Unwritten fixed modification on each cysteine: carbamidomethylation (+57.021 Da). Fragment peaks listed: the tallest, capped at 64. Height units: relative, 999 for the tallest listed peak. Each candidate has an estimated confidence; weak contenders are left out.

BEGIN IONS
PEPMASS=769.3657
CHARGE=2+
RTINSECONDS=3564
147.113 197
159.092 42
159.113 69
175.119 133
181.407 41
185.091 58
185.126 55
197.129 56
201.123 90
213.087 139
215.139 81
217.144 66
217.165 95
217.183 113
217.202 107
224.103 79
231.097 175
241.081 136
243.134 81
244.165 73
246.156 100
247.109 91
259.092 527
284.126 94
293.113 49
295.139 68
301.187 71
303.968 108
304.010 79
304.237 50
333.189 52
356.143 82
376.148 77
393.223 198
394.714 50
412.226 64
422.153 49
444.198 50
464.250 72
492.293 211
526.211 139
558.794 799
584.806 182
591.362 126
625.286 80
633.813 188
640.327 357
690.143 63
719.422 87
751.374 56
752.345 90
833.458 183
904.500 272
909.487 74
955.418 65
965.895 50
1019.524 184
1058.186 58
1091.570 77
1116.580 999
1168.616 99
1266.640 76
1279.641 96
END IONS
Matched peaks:
- 175.12: y1
- 185.09: internal PN[Deamidated]-CO
- 213.09: internal PN[Deamidated]
- 231.10: a2
- 241.08: b2-H2O
- 246.16: y2
- 259.09: b2
- 284.13: internal PN[Deamidated]A
- 293.11: internal EY
- 376.15: internal YPN[Deamidated]
- 393.22: y3
- 422.15: b3
- 492.29: y4
- 558.79: y10++
- 591.36: y5
- 640.33: y11++
- 719.42: y6
- 833.46: y7
- 904.50: y8
- 1019.52: y9
- 1116.58: y10
- 1279.64: y11
Best match: EEYPN[Deamidated]ANQVVFAR
P(correct): 0.99
Mods: deamidation on N5
Chemical formula: C68H100N18O23
Intensity explained: 60%
Bond coverage: 11 of 12
Order not fixed by the main ion series: none

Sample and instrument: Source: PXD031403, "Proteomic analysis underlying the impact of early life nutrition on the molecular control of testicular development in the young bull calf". Origin (species): Bos taurus. Sample details: material: testes parenchyma. The protein sample was treated with trypsin for digestion. Note that the data were acquired on Q Exactive with HCD fragmentation.